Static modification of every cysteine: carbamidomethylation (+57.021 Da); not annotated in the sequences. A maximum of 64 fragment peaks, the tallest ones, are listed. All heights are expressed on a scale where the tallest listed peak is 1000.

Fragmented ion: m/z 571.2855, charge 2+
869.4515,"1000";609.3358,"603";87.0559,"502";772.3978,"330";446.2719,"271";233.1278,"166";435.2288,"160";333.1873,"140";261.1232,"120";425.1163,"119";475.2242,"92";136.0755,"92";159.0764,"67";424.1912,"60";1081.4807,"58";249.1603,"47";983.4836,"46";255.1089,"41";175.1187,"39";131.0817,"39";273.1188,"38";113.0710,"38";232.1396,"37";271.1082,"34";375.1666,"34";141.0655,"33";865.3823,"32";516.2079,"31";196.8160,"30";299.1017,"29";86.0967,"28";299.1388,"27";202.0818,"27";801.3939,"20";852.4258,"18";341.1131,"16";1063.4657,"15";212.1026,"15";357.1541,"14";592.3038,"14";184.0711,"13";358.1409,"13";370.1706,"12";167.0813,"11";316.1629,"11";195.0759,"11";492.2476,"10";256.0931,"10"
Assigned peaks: immonium L/I (86.10); immonium N (87.06); a2 (131.08); immonium Y (136.08); b2-H2O (141.07); b2 (159.08); y1 (175.12); internal-SN-H2O (184.07); internal-SN (202.08); internal-NP (212.10); y2 (232.14); internal-PY-CO (233.13); b3-H2O (255.11); b3-NH3 (256.09); internal-PY (261.12); b3 (273.12); y3-NH3 (316.16); y3 (333.19); b4 (370.17); internal-NPY (375.17); y7(2+) (435.23); y4 (446.27); y8(2+) (492.25); b5-NH3 (516.21); y5-NH3 (592.30); y5 (609.34); y6 (772.40); y7-NH3 (852.43); y7 (869.45)
Candidate: ASNPYYLTGR
Probability: 99%
PTMs: none
Cleavages seen: 8 of 9
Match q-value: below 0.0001
Source protein: Glycoside hydrolase family 125 protein (SMACR_04773, A0A8S9A6F4)
Location: 459-468
Organism: Sordaria macrospora
Observed mass: 1140.556 Da
Residues whose order the peaks leave open: A1-S2

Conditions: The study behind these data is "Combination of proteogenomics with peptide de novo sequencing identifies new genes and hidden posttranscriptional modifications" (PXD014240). Organism(s): Sordaria macrospora. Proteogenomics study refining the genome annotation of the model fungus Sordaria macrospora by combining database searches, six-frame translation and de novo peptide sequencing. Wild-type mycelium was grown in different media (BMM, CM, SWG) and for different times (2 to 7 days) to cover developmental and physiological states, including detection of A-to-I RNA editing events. Conditions of this sample: strain: R19027 (wild type); genotype: wild type; genome: PRJNA391581; material: mycelium; time: 7 days; medium: BMM liquid medium; method: trypsin digestion, pH 8. The proteins were cleaved with trypsin.